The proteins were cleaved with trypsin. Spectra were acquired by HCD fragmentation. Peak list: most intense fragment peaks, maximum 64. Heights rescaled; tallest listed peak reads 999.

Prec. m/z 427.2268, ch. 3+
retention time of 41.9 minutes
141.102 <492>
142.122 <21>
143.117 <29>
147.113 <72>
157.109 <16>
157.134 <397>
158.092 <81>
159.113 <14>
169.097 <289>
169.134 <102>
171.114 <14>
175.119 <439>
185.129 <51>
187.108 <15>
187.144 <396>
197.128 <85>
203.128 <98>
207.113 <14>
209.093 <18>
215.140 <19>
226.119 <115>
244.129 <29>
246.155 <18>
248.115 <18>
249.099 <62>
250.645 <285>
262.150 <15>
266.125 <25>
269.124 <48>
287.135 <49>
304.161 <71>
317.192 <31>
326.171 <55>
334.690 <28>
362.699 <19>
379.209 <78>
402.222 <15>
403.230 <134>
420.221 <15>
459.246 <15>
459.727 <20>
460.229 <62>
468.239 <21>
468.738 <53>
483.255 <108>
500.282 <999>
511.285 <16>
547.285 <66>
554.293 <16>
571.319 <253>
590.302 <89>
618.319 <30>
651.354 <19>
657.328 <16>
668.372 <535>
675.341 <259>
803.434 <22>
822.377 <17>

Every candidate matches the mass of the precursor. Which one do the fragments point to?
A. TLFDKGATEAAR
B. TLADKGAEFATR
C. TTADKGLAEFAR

Best fit: A
Matched b and y ions per candidate: 9 for A, 2 for B and 2 for C.

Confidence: almost certain, 99%
Fragment ions: y(1) (175.119), y(2) (246.155), y(3) (317.192), y(5) (547.285), y(6) (618.319), y(7) (675.341), y(8) (803.434), y(8) 2+ (402.222), b(2) (215.140), y(1)-H2O (157.109), y(1)-NH3 (158.092), y(7)-H2O (657.328), b(2)-H2O (197.128), a(2) (187.144)
Apparently also in the isolation window: ALPAPVER, 2+, precursor 426.75. Ions: b(2) (185.129), y(2) (304.161), y(3) (403.230), y(4) (500.282), y(5) (571.319), y(6) (668.372)